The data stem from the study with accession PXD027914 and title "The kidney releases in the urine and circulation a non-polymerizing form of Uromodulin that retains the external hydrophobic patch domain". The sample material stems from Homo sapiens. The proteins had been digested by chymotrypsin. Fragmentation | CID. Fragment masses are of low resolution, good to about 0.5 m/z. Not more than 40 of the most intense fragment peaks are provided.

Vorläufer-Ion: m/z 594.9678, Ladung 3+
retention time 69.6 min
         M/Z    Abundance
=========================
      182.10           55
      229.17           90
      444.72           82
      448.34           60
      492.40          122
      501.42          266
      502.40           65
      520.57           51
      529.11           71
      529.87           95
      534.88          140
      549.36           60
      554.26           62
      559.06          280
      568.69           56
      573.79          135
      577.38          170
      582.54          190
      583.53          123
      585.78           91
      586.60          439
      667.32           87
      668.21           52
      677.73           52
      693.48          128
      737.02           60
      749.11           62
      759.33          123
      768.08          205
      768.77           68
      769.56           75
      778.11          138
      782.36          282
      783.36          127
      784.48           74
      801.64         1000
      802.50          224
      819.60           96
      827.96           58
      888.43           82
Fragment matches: y1 +Y 182.10, y4 +RSE 554.26, y5 +I 667.32, y6 +D 782.36, y7++ +L 448.34, b8 888.43, b8++ 444.72, b9++ +L 501.42, b12++ +DIR 693.48, b13++ +S 737.02, b14++ +E 801.64, b14+++ 534.88, b9-H2O++ 492.40, b10++ or b5 559.06, y6 iso1 783.36
What it could be:
1) VSRSETDLLDIRSEY: 0.99
Elemental formula: C75H123N21O29; Calculated monoisotopic mass: 1781.8796 Da; Precursor mass error: +1.1 ppm; Bonds covered: 7 of 14; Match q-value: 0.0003; Protein: Annexin A11 (ANXA11, P50995); Position in protein: 459-473; Organism: Homo sapiens; Specificity: one end was not made by the enzyme; Order not fixed by the main ion series: V1-L8